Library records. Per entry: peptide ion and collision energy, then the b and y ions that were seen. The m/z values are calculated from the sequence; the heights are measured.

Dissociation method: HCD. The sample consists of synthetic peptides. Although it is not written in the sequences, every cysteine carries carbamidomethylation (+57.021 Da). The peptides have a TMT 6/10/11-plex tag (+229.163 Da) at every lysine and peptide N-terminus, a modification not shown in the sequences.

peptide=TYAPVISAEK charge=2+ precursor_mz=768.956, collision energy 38
(331.218, 71) b1
(376.276, 56) y1
(486.800, 1) y7++
(494.281, 89) b2
(505.318, 23) y2
(565.318, 100) b3
(576.355, 22) y3
(662.371, 8) b4
(663.387, 52) y4
(761.440, 29) b5
(776.472, 28) y5
(874.524, 15) b6
(875.540, 13) y6
(961.556, 7) b7
(972.593, 59) y7
(1032.593, 3) b8
(1043.630, 14) y8
(1161.635, 4) b9
(1206.693, 8) y9

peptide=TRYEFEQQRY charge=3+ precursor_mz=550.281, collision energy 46
(182.081, 23) y1
(244.163, 50) b2++
(325.695, 6) b3++
(331.218, 38) b1
(338.182, 21) y2
(390.216, 100) b4++
(463.750, 38) b5++
(466.241, 23) y3
(487.319, 10) b2
(528.272, 90) b6++
(592.301, 40) b7++
(594.299, 62) y4
(650.382, 4) b3
(656.330, 19) b8++
(723.342, 40) y5
(779.425, 17) b4
(870.410, 50) y6
(926.493, 8) b5
(999.453, 46) y7
(1055.536, 15) b6
(1162.516, 15) y8
(1183.594, 4) b7

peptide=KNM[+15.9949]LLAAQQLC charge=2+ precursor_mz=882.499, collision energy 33
(179.048, 60) y1
(292.133, 31) y2
(420.191, 11) y3
(537.841, 39) b5++
(548.250, 4) y4
(573.359, 60) b6++
(587.428, 18) b1
(608.878, 45) b7++
(672.907, 83) b8++
(701.471, 7) b2
(736.937, 100) b9++
(793.479, 26) b10++
(848.506, 4) b3
(961.591, 8) b4
(1074.675, 16) b5
(1145.712, 15) b6
(1216.749, 15) b7
(1344.807, 9) b8

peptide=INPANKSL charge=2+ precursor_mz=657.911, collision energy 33
(343.254, 100) b1
(457.297, 100) b2
(548.848, 50) b6++
(592.364, 50) b7++
(858.525, 100) y6
(972.568, 100) y7

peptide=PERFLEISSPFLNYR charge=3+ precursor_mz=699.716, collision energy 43
(175.119, 100) y1
(306.687, 45) b3++
(338.182, 32) y2
(380.221, 8) b4++
(405.219, 7) y6++
(436.763, 12) b5++
(452.225, 19) y3
(456.266, 23) b2
(501.285, 80) b6++
(557.827, 13) b7++
(565.309, 26) y4
(601.343, 29) b8++
(612.367, 4) b3
(644.859, 46) b9++
(693.385, 8) b10++
(712.378, 27) y5
(766.919, 12) b11++
(809.430, 46) y6
(821.441, 6) y13++
(823.461, 2) b12++
(880.483, 3) b13++
(896.462, 19) y7
(962.014, 10) b14++
(983.495, 39) y8
(1001.562, 11) b6
(1096.579, 17) y9
(1201.678, 3) b8
(1225.621, 8) y10
(1288.710, 3) b9
(1338.705, 4) y11
(1485.774, 5) y12

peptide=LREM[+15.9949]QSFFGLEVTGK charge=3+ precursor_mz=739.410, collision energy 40
(250.181, 3) b2++
(267.676, 3) y3++
(314.703, 4) b3++
(343.254, 5) b1
(376.276, 26) y1
(388.220, 2) b4++
(433.297, 62) y2
(452.250, 3) b5++
(495.766, 10) b6++
(499.355, 3) b2
(534.345, 100) y3
(569.300, 9) b7++
(628.398, 3) b3
(633.413, 45) y4
(642.834, 7) b8++
(671.345, 18) b9++
(727.887, 5) b10++
(762.456, 32) y5
(775.433, 1) b4
(792.408, 5) b11++
(875.540, 8) y6
(932.561, 18) y7
(990.524, 3) b6
(1079.630, 7) y8
(1137.592, 3) b7
(1226.698, 2) y9
(1313.730, 2) y10
(1341.682, 3) b9

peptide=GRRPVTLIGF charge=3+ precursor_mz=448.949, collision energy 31
(166.086, 58) y1
(223.108, 37) y2
(300.201, 4) b3++
(336.192, 1) y3
(398.261, 2) b5++
(443.293, 3) b2
(448.785, 21) b6++
(505.327, 100) b7++
(561.869, 38) b8++
(590.380, 48) b9++
(599.394, 8) b3
(896.563, 1) b6
(1009.647, 4) b7

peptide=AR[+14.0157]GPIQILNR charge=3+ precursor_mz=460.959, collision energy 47
(175.119, 100) y1
(236.166, 12) b2++
(264.676, 10) b3++
(289.162, 18) y2
(301.207, 33) b1
(313.203, 10) b4++
(369.745, 24) b5++
(402.246, 29) y3
(433.774, 35) b6++
(471.324, 3) b2
(490.316, 4) b7++
(515.330, 28) y4
(625.398, 7) b4
(643.389, 23) y5
(738.482, 9) b5
(756.473, 10) y6
(853.525, 5) y7
(866.541, 10) b6
(910.547, 7) y8